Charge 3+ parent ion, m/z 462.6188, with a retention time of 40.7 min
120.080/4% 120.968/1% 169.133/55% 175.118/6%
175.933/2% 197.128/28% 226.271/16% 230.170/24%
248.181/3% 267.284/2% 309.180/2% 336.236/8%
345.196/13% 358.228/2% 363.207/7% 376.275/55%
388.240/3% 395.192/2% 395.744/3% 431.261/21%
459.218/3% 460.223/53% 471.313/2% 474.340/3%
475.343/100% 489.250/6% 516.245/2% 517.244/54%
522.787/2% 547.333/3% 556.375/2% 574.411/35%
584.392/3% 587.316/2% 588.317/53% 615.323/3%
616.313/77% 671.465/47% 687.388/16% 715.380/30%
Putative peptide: (tmt)-DN(deam)GVVPVVK(tmt), 0.99
Calculated mass: 1384.8332 Da
Explained intensity: 87%
Bond coverage: 8 of 8
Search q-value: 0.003
From protein: Leucine--tRNA ligase, cytoplasmic (LARS1, Q9P2J5)
Organism: Homo sapiens
Residues the ladder does not order: none
Ion assignments: 376.275: y1 | 475.343: y2 | 574.411: y3 | 671.465: y4 | 336.236: y4^2 | 345.196: b1 | 460.223: b2 | 517.244: b3 | 616.313: b4 | 715.380: b5 | 489.250: a3 | 588.317: a4 | 687.388: a5 | 169.133: internal-VP-CO | 197.128: internal-VP | 230.170: tag ion

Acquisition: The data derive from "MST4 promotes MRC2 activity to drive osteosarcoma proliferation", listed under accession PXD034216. Source species: Homo sapiens. Recorded for this sample: strain: SaOS-2; material: osteosarcoma cells; tmt mix: MST4 overexpression and empty vector control, three replicates each. Enzyme used for proteolysis: trypsin. Note that the data were acquired on Orbitrap Fusion with HCD fragmentation.